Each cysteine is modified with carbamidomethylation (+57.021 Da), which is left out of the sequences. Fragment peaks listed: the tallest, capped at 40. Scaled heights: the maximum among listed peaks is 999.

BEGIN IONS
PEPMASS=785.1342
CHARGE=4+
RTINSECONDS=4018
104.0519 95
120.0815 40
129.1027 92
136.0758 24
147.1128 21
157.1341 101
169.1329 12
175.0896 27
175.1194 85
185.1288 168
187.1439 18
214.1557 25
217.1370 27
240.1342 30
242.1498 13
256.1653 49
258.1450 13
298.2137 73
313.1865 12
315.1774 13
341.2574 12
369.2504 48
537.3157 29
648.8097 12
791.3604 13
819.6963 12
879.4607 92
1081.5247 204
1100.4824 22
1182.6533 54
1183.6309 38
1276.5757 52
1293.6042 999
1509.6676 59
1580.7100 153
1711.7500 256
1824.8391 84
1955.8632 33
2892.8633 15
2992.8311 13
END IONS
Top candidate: LAIALAEKEGADMLMATDPDSDRFACAVR
Conf.: 0.90
Mods: only the fixed ones | Chemical formula: C132H217N37O45S3 | Calculated mass: 3136.4991 Da | Backbone bonds with an ion: 12 of 28 | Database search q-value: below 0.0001
Labelled peaks: y1 = 175.1194, y7 = 879.4607, y9 = 1081.5247, y11 = 1293.6042, y13 = 1509.6676, y14 = 1580.7100, y15 = 1711.7500, y16 = 1824.8391, y17 = 1955.8632, b2 = 185.1288, b3 = 298.2137, b4 = 369.2504, b12 = 1182.6533, y11-NH3 = 1276.5757, a2 = 157.1341, a4 = 341.2574, internal EK-H2O = 240.1342, internal AIA = 256.1653, internal EK = 258.1450, imm M = 104.0519, imm F = 120.0815

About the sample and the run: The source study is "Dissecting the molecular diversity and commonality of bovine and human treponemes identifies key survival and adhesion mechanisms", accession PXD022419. Experimental condition: material: cell pellet. Proteins were proteolysed with trypsin. The peptides were measured on Q Exactive.